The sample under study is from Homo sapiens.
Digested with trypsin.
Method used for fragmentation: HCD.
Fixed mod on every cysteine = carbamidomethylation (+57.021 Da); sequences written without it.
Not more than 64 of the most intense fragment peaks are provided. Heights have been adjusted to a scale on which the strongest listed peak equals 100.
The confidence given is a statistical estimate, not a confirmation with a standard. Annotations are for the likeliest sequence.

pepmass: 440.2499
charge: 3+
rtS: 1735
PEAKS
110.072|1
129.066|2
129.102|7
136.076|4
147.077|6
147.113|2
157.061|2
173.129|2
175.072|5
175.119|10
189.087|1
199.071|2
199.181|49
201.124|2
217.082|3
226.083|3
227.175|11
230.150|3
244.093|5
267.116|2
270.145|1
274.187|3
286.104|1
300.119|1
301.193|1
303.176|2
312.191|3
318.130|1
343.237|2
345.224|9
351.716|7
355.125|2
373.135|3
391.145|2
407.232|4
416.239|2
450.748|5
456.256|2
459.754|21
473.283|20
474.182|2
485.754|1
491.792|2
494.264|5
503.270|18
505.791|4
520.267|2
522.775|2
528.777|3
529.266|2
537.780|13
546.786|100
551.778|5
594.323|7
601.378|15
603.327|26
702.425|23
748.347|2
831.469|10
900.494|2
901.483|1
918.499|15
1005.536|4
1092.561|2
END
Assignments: {"175.119": "y_1", "199.181": "a_2", "227.175": "b_2", "301.193": "y_5²⁺", "351.716": "y_6²⁺", "407.232": "y_7-H2O²⁺", "416.239": "y_7²⁺", "450.748": "y_8-H2O²⁺", "456.256": "y_4-NH3", "459.754": "y_8²⁺", "473.283": "y_4", "494.264": "y_9-H2O²⁺", "503.270": "y_9²⁺", "528.777": "b_10-NH3²⁺", "537.780": "y_10-H2O²⁺", "546.786": "y_10²⁺", "594.323": "y_11-H2O²⁺", "601.378": "y_5", "603.327": "y_11²⁺", "702.425": "y_6", "831.469": "y_7", "900.494": "y_8-H2O", "901.483": "y_8-NH3", "918.499": "y_8", "1005.536": "y_9", "1092.561": "y_10"}
First choice: LLSSSETKRAAR (highly likely)
Mods: none; Molecular formula: C54H99N19O19; Theoretical neutral mass: 1317.7365 Da; Precursor mass error: -6.5 ppm; Matched intensity: 79%; Residues whose order the peaks leave open: R9-A11